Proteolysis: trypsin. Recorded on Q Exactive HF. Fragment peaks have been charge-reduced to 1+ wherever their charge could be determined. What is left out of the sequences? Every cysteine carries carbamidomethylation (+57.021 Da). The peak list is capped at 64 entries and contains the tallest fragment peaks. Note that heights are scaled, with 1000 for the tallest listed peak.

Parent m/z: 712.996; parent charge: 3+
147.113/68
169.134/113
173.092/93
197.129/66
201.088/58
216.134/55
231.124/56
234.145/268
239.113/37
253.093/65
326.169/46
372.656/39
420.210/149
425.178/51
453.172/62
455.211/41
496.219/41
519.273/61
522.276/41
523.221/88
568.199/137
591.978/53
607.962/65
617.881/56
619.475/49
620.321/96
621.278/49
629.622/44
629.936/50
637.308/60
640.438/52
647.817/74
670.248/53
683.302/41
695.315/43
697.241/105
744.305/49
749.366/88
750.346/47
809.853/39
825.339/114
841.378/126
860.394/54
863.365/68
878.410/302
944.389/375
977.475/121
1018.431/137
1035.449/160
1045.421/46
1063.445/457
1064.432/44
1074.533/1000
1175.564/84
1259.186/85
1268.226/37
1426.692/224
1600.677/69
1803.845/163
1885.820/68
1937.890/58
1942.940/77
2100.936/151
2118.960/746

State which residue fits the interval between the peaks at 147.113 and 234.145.
The spacing of 87.032 matches serine (S), whose residue mass is 87.032.

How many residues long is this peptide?
Residues: 19.

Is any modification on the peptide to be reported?
The answer is no.

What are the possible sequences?
1. AEDHDEKHTPVEETVGESK | 99%

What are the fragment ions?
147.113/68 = y1
169.134/113 = int PV-CO
173.092/93 = a2
197.129/66 = int PV
201.088/58 = b2
216.134/55 = y2-H2O
231.124/56 = unassigned
234.145/268 = y2
239.113/37 = int HT
253.093/65 = int DH
326.169/46 = int PVE
372.656/39 = unassigned
420.210/149 = y4
425.178/51 = a4
453.172/62 = b4
455.211/41 = int PVEE
496.219/41 = unassigned
519.273/61 = y5
522.276/41 = unassigned
523.221/88 = b9-H2O^2
568.199/137 = b5
591.978/53 = unassigned
607.962/65 = y16^3
617.881/56 = unassigned
619.475/49 = unassigned
620.321/96 = y6
621.278/49 = b11-H2O^2
629.622/44 = unassigned
629.936/50 = unassigned
637.308/60 = unassigned
640.438/52 = unassigned
647.817/74 = y12-H2O^2
670.248/53 = unassigned
683.302/41 = unassigned
695.315/43 = unassigned
697.241/105 = b6
744.305/49 = unassigned
749.366/88 = y7
750.346/47 = unassigned
809.853/39 = b14^2
825.339/114 = b7
841.378/126 = unassigned
860.394/54 = y8-H2O
863.365/68 = unassigned
878.410/302 = y8
944.389/375 = b8-H2O
977.475/121 = y9
1018.431/137 = unassigned
1035.449/160 = a9
1045.421/46 = unassigned
1063.445/457 = b9
1064.432/44 = unassigned
1074.533/1000 = y10
1175.564/84 = unassigned
1259.186/85 = unassigned
1268.226/37 = unassigned
1426.692/224 = unassigned
1600.677/69 = b14-H2O
1803.845/163 = y16-H2O
1885.820/68 = b17-H2O
1937.890/58 = unassigned
1942.940/77 = unassigned
2100.936/151 = unassigned
2118.960/746 = unassigned